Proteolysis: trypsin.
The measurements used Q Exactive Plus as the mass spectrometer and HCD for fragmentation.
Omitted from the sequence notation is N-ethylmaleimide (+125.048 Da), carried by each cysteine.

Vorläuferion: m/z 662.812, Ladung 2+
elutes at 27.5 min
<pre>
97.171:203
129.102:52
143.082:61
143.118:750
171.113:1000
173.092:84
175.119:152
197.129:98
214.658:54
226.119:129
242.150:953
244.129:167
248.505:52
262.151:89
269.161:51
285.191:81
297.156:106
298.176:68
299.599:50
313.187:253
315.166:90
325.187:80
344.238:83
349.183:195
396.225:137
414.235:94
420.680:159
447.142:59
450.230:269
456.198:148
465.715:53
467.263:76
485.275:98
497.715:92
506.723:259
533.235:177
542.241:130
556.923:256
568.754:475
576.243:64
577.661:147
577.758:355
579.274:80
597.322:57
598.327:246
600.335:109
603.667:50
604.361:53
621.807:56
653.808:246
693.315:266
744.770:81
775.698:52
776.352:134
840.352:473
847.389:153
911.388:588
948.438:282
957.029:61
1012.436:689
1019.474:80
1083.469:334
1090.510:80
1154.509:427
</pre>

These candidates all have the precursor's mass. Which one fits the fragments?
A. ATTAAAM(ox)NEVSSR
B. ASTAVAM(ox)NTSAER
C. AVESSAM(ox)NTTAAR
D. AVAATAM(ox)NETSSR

D (AVAATAM(ox)NETSSR). Counting the matched b and y ions gives 4 for A, 1 for B, 4 for C and 21 for D.

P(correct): 99%
Interpreted peaks:
ion	m/z
y1 +R	175.119
y2 +S	262.151
y3 +S	349.183
y4 +T	450.230
y5 +E	579.274
y6 +N	693.315
y7 +M(ox)	840.352
y7++	420.680
y8 +A	911.388
y8++	456.198
y9 +T	1012.436
y9++	506.723
y10 +A	1083.469
y10++	542.241
y11 +A	1154.509
y11++	577.758
b2 +AV	171.113
b3 +A	242.150
b4 +A	313.187
b5 +T	414.235
b6 +A	485.275
y7-CH4SO	776.352
y8-CH4SO	847.389
y9-CH4SO	948.438
y9-H2O++	497.715
y10-CH4SO	1019.474
y10-H2O++	533.235
y11-CH4SO	1090.510
y11-H2O++	568.754
b5-H2O	396.225
b6-H2O	467.263
a2	143.118
a4	285.191
precursor-H2O++	653.808
int. AA	143.082
int. AT	173.092
int. AAT-H2O	226.119
int. AAT	244.129
int. AATA	315.166